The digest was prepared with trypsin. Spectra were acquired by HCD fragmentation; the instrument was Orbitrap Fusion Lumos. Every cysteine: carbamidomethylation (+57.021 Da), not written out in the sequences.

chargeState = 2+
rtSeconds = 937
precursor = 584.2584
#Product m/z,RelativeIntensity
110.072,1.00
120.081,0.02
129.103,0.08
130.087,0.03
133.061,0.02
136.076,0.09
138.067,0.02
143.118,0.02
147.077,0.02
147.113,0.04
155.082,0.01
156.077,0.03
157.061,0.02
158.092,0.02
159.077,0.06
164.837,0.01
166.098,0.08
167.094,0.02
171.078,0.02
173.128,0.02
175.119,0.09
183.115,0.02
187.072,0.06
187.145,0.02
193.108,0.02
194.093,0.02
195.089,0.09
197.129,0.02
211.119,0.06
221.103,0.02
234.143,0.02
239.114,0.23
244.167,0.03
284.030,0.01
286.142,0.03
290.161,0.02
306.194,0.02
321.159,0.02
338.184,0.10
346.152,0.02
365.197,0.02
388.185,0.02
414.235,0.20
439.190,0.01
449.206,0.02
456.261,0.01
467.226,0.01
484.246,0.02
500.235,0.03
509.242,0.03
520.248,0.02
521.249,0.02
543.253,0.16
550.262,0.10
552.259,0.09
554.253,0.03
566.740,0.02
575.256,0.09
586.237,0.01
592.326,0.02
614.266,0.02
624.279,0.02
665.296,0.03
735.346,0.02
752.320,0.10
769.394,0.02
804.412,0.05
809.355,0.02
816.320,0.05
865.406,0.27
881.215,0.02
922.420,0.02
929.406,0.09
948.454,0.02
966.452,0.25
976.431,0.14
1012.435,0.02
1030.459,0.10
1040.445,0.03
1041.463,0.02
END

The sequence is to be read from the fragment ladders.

Neutral mass 1166.502 Da (precursor m/z 584.2584, 2+).

y ladder from the C-terminus, baseline water + proton = 19.018:
y1 175.119: +156.101 = R
y2 338.184: +163.065 = Y
y3 467.226: +129.042 = E
y4 614.266: +147.040 = M(+15.99)
y6 816.320: +202.054 = a gap that fits D + S (order open)
y7 929.406: +113.086 = L/I
y8 1030.459: +101.053 = T
From: last y ion; to: whole peptide (MH+); difference: 137.05 = H

b ions in order from the N-terminus, measured from a proton (1.007):
b2 239.114: +238.107 = a gap that fits H + T (order open)
b 554.253: +315.139 = a gap that fits E + W (order open)

These steps get as far as HTL(202.054 Da)M[Oxidation]EYR, leaving the gaps open. L is written for L/I.

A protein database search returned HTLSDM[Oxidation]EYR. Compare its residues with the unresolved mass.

202.054 Da is SD, whose residues add up to 202.059.
Total: 1166.503 Da calculated, 1166.502 Da from the precursor.

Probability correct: 99%
Peak annotations: 110.072 = Imm-H | 136.076 = Imm-Y | 158.092 = y1-NH3 | 175.119 = y1 | 211.119 = a2 | 221.103 = b2-H2O | 239.114 = b2 | 321.159 = y2-NH3 | 338.184 = y2 | 467.226 = y3 | 550.262 = y4-CH4SO | 552.259 = parent-CH4SO++ | 554.253 = b5 | 575.256 = parent-H2O++ | 614.266 = y4 | 665.296 = y5-CH4SO | 752.320 = y6-CH4SO | 816.320 = y6 | 865.406 = y7-CH4SO | 929.406 = y7 | 966.452 = y8-CH4SO | 1012.435 = y8-H2O | 1030.459 = y8